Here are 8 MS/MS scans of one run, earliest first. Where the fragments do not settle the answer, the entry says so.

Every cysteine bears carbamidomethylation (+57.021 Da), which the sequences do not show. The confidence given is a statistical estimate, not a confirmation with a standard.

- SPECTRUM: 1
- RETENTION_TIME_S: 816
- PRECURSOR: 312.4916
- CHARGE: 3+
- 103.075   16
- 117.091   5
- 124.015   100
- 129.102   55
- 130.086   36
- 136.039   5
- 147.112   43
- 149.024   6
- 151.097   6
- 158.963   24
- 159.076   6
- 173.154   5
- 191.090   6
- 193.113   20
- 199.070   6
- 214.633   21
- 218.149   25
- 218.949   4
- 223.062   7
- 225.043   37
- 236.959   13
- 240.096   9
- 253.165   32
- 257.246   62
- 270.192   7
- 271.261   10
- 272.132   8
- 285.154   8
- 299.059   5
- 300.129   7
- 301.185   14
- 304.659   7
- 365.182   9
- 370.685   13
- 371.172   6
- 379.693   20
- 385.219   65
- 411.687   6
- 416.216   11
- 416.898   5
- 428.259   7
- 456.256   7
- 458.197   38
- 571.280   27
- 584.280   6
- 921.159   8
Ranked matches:
1. IRDADM[+15.9949]AK (confident, 99%)
Mass error: -1.3 ppm
Assigned peaks: 147.112 = y1 +K | 218.149 = y2 +A | 365.182 = y3 +M[+15.9949] | 411.687 = y7^2 | 270.192 = b2 +IR | 385.219 = b3 +D | 193.113 = b3^2 | 456.256 = b4 +A | 571.280 = b5 +D | 129.102 = y1-18 | 130.086 = y1-17 | 301.185 = y3-64 | 416.216 = y4-64 | 379.693 = y7-64^2 | 253.165 = b2-17 | 428.259 = a4 | 458.197 = int RDAD

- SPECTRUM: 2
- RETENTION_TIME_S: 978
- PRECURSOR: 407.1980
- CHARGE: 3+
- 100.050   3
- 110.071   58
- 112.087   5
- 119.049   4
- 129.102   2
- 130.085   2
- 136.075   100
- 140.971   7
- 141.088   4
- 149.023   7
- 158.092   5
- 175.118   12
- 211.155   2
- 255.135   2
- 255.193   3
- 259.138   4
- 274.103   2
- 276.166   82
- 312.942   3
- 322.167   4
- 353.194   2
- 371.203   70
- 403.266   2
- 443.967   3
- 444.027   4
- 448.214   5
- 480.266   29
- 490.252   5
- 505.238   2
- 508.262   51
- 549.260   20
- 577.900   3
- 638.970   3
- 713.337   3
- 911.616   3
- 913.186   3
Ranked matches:
1. RVDHYTGDTR (confident, 99%)
Mass error: -1.6 ppm | Protein match: Glycosyl hydrolase family 13 catalytic domain-containing protein (HMPREF9195_02376, A0AA87NNQ5)
Assigned peaks: 175.118 = y1 +R | 276.166 = y2 +T | 448.214 = y4 +GD | 549.260 = y5 +T | 371.203 = b3 +RVD | 508.262 = b4 +H | 158.092 = y1-17 | 259.138 = y2-17 | 353.194 = b3-18 | 490.252 = b4-18 | 480.266 = a4 | 274.103 = int TGD | 110.071 = immonium H | 112.087 = immonium R-17 | 136.075 = immonium Y

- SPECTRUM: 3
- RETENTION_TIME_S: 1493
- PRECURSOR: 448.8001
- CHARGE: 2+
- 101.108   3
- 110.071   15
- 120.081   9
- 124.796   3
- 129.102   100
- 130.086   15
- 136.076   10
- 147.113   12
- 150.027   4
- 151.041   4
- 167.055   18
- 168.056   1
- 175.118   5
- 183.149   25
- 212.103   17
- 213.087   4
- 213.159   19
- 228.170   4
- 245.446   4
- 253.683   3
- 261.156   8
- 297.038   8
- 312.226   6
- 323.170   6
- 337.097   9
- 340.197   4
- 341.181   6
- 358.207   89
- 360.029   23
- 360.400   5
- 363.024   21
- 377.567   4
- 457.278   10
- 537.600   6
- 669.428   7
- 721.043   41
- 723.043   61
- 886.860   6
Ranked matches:
1. KVIVVPNK (confident, 99%)
Mass error: +0.2 ppm | Protein match: Leucine--tRNA ligase (leuS, A0AA87NR26)
Assigned peaks: 147.113 = y1 +K | 261.156 = y2 +N | 358.207 = y3 +P | 457.278 = y4 +V | 669.428 = y6 +IV | 228.170 = b2 +KV | 129.102 = y1-18 | 130.086 = y1-17 | 340.197 = y3-18 | 341.181 = y3-17 | 101.108 = a1 | 312.226 = int VIV

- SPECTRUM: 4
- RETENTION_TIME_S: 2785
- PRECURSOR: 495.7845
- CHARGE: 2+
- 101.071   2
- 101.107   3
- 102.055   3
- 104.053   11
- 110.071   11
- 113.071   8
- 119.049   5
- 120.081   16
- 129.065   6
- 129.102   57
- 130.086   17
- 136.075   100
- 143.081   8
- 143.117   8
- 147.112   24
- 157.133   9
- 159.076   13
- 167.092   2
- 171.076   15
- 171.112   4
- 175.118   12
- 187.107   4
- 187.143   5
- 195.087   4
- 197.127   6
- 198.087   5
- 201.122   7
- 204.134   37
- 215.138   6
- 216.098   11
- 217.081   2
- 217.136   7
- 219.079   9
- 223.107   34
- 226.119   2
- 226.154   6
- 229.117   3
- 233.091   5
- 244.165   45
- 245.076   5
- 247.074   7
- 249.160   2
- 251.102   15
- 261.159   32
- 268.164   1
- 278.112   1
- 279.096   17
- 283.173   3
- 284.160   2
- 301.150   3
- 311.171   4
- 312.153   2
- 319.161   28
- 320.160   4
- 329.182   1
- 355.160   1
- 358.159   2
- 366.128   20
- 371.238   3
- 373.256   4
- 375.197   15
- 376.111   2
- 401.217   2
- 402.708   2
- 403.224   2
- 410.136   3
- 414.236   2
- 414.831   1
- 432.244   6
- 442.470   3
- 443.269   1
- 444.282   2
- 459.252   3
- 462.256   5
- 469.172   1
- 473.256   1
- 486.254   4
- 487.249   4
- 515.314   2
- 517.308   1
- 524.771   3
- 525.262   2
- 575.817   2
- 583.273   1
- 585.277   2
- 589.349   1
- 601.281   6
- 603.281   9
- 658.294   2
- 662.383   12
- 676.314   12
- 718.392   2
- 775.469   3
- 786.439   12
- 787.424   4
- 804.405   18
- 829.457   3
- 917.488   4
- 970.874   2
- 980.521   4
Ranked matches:
1. NTLFATVPK (confident, 99%)
Mass error: -0.1 ppm | Protein match: DNA ligase (ligA, A0AA87TEU7)
Assigned peaks: 147.112 = y1 +K | 244.165 = y2 +P | 444.282 = y4 +TV | 515.314 = y5 +A | 662.383 = y6 +F | 775.469 = y7 +L | 216.098 = b2 +NT | 329.182 = b3 +L | 129.102 = y1-18 | 130.086 = y1-17 | 226.154 = y2-18 | 249.160 = y5-18^2 | 198.087 = b2-18 | 311.171 = b3-18 | 312.153 = b3-17 | 101.107 = immonium K | 120.081 = immonium F

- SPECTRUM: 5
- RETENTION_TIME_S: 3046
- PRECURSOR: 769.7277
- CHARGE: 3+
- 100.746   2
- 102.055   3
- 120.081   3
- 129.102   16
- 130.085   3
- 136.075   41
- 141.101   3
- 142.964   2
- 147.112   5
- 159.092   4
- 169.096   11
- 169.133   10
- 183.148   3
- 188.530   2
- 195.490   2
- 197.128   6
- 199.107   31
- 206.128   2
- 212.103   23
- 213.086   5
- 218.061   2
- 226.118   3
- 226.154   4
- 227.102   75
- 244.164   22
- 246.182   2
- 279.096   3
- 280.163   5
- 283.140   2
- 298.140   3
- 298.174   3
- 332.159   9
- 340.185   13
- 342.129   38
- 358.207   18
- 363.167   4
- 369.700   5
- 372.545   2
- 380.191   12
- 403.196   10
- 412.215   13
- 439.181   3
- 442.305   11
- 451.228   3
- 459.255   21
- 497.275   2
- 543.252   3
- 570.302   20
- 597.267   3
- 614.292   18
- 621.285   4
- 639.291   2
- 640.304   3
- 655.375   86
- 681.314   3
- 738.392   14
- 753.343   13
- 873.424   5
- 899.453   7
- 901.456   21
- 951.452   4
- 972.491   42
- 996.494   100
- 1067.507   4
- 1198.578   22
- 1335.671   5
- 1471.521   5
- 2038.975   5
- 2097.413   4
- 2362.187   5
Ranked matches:
1. KMVPNPAYAPELPEDPVTNPK (confident, 99%)
Mass error: -0.2 ppm | Protein match: Lipoprotein (HMPREF9195_01444, A0AA87NQL0)
Assigned peaks: 147.112 = y1 +K | 244.164 = y2 +P | 358.207 = y3 +N | 459.255 = y4 +T | 655.375 = y6 +PV | 996.494 = y9 +PED | 1335.671 = y12 +PEL | 570.302 = b5 | 738.392 = b7 +PA | 369.700 = b7^2 | 901.456 = b8 +Y | 451.228 = b8^2 | 972.491 = b9 +A | 1198.578 = b11 +PE | 129.102 = y1-18 | 130.085 = y1-17 | 226.154 = y2-18 | 141.101 = int PA-28 | 169.096 = int PA | 169.133 = int VP-28 | 197.128 = int VP | 199.107 = int PE-28 | 212.103 = int PN | 213.086 = int DP | 227.102 = int PE | 280.163 = int PVT-18 | 283.140 = int NPA | 298.140 = int APE | 298.174 = int PVT | 332.159 = int PAY | 340.185 = int PEL | 342.129 = int PED | 380.191 = int PNPA | 403.196 = int PAYA | 412.215 = int PVTN | 439.181 = int PEDP | 543.252 = int PNPAY | 614.292 = int PNPAYA | 639.291 = int PEDPVT | 102.055 = immonium E | 136.075 = immonium Y

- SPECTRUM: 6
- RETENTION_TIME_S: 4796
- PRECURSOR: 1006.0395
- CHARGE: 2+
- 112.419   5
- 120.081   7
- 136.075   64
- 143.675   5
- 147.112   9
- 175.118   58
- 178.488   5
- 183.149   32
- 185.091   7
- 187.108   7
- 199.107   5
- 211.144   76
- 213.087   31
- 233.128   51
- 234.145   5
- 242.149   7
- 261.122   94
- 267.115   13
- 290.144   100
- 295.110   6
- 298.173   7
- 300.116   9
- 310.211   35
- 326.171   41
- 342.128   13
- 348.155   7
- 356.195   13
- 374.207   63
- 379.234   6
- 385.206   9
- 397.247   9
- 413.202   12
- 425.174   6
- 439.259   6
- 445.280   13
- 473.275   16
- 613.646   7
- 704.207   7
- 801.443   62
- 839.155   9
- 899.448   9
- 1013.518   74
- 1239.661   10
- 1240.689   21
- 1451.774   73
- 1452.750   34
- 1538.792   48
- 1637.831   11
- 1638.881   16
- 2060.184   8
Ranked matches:
1. YPLVSPDIIPDIAIVDDR (fairly confident, 90%)
Mass error: -1.4 ppm
Assigned peaks: 175.118 = y1 +R | 290.144 = y2 +D | 801.443 = y7 | 1013.518 = y9 +PD | 1451.774 = y13 | 1538.792 = y14 +S | 261.122 = b2 +YP | 374.207 = b3 +L | 473.275 = b4 +V | 899.448 = y8-17 | 356.195 = b3-18 | 233.128 = a2 | 445.280 = a4 | 183.149 = int PL-28 | 185.091 = int SP | 187.108 = int VS | 211.144 = int PL | 213.087 = int PD | 300.116 = int SPD | 310.211 = int PLV | 326.171 = int PDI | 413.202 = int SPDI | 136.075 = immonium Y

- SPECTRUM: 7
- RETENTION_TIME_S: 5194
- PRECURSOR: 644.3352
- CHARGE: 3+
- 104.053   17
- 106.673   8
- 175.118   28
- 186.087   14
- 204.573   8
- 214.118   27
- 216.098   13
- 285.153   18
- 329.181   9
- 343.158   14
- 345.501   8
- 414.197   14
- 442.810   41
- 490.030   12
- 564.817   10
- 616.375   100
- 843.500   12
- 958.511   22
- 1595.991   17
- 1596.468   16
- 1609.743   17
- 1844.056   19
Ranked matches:
1. VNAEIDSMLDNITNLIR (fairly confident, 90%)
Mass error: +0.4 ppm | Protein match: Methyl-accepting transducer domain-containing protein (HMPREF9195_01856, A0AA87NRM8)
Assigned peaks: 175.118 = y1 +R | 616.375 = y5 | 843.500 = y7 +NI | 214.118 = b2 +VN | 285.153 = b3 +A | 414.197 = b4 +E | 186.087 = int NA | 216.098 = int TN | 329.181 = int NIT | 343.158 = int LDN | 104.053 = immonium M

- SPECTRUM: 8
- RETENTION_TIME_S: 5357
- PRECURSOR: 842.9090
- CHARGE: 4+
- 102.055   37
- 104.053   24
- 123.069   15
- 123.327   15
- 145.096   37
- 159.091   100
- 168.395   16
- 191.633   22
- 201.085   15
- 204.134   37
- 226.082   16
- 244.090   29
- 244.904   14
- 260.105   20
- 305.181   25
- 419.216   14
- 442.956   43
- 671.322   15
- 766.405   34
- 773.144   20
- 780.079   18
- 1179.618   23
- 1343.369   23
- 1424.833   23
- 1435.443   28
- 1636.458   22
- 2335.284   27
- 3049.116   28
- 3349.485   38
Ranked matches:
1. TAWENLTENELAEMQTLSQHYISFLNTGK (tentative, 60%)
Assigned peaks: 204.134 = y2 +GK | 305.181 = y3 +T | 766.405 = y7 | 1179.618 = y10 +HYI | 145.096 = a2 | 102.055 = immonium E | 104.053 = immonium M | 159.091 = immonium W

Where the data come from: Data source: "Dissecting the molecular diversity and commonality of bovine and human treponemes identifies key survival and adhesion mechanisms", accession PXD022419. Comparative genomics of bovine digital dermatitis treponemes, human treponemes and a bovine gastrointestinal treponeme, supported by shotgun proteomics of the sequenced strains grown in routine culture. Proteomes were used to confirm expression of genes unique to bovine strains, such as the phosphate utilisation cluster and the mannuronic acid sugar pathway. Conditions of this sample: material: cell pellet. Proteins were cut into peptides with trypsin. Instrument for these spectra: Q Exactive.